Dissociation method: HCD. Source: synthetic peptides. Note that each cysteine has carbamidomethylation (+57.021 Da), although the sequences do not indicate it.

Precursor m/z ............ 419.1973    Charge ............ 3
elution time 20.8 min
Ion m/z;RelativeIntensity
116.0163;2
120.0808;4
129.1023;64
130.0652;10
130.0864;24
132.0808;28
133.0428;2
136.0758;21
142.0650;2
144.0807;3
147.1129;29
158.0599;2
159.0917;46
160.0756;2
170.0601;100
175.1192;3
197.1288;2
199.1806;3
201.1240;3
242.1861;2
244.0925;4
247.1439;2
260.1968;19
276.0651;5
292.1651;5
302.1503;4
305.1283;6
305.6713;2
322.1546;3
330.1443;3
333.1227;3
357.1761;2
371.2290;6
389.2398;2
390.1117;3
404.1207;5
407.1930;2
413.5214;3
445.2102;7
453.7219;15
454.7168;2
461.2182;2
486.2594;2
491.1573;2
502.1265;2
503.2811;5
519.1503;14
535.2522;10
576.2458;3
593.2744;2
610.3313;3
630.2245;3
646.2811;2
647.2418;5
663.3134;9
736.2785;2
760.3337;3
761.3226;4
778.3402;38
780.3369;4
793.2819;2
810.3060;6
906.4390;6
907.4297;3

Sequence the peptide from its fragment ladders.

Precursor at m/z 419.1973 and 3+, hence neutral mass 1254.570 Da.

Start at 19.018 (water plus a proton) and follow the y series from the C-terminus:
y1 147.1129: +128.0951 = K
y2 260.1968: +113.0839 = L/I
y3 389.2398: +129.0430 = E
y4 503.2811: +114.0413 = N
y5 663.3134: +160.0323 = C(+57.02)
y6 778.3402: +115.0268 = D
y7 906.4390: +128.0988 = K
Gap between the last y ion and the whole peptide (MH+): 349.14 = a gap that fits W + Y (order open)

These steps get as far as {349.14}KDCNELK, leaving the gaps open. Each L may be isoleucine.

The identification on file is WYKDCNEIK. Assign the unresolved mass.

Gap 349.14 -> WY (349.143)
The peptide's calculated mass is 1254.570 Da.

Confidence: 99%
Assigned peaks: 129.10 is y1-H2O, 130.09 is y1-NH3, 133.04 is Imm-C(cam), 136.08 is Imm-Y, 147.11 is y1, 159.09 is Imm-W, 242.19 is y2-H2O, 244.09 is int. NE, 260.20 is y2, 276.07 is int. DC, 292.17 is int. YK, 322.15 is a2, 357.18 is int. NEI, 371.23 is y3-H2O, 389.24 is y3, 404.12 is int. CNE, 407.19 is int. YKD, 413.52 is prec-NH3^3, 445.21 is y7-NH3^2, 453.72 is y7^2, 461.22 is b3-NH3, 486.26 is y4-NH3, 503.28 is y4, 519.15 is int. DCNE, 535.25 is y8^2, 576.25 is b4-NH3, 593.27 is b4, 646.28 is y5-NH3, 663.31 is y5, 736.28 is b5-NH3, 760.33 is y6-H2O, 778.34 is y6, 906.44 is y7